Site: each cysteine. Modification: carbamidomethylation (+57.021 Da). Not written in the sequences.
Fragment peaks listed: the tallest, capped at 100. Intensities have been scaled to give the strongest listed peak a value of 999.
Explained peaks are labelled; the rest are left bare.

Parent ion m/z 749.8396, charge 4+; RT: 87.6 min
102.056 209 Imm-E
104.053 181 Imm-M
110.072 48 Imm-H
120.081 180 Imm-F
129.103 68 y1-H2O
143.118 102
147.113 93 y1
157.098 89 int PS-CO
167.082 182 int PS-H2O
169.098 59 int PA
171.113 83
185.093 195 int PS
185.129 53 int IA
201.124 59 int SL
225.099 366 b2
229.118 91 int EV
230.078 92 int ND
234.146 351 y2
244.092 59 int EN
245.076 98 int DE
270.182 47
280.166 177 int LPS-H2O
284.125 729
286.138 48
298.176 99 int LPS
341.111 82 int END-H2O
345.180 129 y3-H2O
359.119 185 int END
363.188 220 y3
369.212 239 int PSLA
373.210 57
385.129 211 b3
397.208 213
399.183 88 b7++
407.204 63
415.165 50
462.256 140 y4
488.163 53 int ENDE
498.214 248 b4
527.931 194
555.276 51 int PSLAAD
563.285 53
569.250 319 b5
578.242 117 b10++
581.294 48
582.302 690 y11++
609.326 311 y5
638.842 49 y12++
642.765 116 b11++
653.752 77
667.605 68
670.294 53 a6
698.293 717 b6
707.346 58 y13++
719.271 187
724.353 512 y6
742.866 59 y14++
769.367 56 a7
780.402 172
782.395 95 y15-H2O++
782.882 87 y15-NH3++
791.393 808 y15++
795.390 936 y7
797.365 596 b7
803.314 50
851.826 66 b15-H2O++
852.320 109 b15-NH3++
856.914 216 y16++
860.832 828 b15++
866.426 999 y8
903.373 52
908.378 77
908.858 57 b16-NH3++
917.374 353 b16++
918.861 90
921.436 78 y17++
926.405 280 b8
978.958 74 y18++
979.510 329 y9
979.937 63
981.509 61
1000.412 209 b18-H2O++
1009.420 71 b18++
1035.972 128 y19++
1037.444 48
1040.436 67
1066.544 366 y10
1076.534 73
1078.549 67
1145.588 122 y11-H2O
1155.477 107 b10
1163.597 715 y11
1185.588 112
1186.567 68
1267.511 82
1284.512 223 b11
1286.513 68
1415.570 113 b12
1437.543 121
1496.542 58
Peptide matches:
#1 SHCIAEVENDEMPADLPSLAADFVESK and a sodium ion in place of a proton (+21.982 Da), position not fixed by the fragments 90%
Protein: Albumin (ALB, P02768)
Residues: 311-337
Organism: Homo sapiens
Precursor neutral mass: 2995.329 Da

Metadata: Sample source (organism): Homo sapiens. Global proteomics of tracheal aspirate and plasma from intubated extremely premature infants with lung injury, to find the composition and origin of lung fluid proteins and candidate biomarkers of later respiratory outcome. This deposit contains tracheal aspirate and plasma runs from different infants. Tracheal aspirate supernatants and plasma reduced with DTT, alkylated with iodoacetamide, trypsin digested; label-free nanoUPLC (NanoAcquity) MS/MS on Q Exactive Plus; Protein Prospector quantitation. Experimental condition: material: tracheal aspirate; clinical group: intubated premature infant with lung injury. Proteolysis: trypsin. The experiment used HCD for fragmentation.